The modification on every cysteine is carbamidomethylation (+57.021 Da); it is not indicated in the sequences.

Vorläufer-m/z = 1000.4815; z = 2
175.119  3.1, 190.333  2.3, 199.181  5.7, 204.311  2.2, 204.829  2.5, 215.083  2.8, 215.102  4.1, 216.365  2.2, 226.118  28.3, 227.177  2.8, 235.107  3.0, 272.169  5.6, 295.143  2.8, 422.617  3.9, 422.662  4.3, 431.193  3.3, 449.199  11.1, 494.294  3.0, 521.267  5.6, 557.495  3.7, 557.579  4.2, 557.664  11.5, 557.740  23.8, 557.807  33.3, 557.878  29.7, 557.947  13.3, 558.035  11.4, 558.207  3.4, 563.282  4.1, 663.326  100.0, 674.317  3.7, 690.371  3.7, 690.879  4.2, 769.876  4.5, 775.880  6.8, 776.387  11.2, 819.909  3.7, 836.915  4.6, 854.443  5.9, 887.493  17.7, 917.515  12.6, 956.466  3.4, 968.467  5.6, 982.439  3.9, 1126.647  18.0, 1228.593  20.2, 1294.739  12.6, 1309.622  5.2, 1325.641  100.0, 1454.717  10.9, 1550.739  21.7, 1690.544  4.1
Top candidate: VDFSPQPPYNYAVTASSR via the M+1 peak
Confidence in the match: good, 90%
Mods: none
Chemical formula: C90H131N23O29
Share of listed intensity explained: 54%
Cleavages seen: 8 of 17
From protein: U3 small nucleolar RNA-associated protein 15 homolog (UTP15, Q8TED0)
Location: 44-61
Peak labels: {"175.119": "y_1", "215.102": "b_2", "226.118": "internal PQ", "235.107": "internal FS", "431.193": "b_4-H2O", "449.199": "b_4", "521.267": "y_5", "663.326": "y_12++", "674.317": "b_6", "775.880": "y_14++", "776.387": "y_14++ isotope", "854.443": "y_8", "968.467": "y_9", "1228.593": "y_11", "1325.641": "y_12", "1550.739": "y_14"}

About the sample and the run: Species sampled: Homo sapiens. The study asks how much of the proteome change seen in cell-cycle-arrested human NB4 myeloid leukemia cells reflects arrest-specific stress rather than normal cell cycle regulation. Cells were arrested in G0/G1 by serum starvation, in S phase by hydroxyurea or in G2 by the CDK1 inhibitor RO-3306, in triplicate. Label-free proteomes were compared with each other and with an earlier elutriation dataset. The sample: strain: NB4; material: cells; medium: RPMI-1640; method: label-free nanoLC-MS/MS, Q Exactive, Top10 HCD. Enzyme used for proteolysis: trypsin. The fragments were produced by HCD.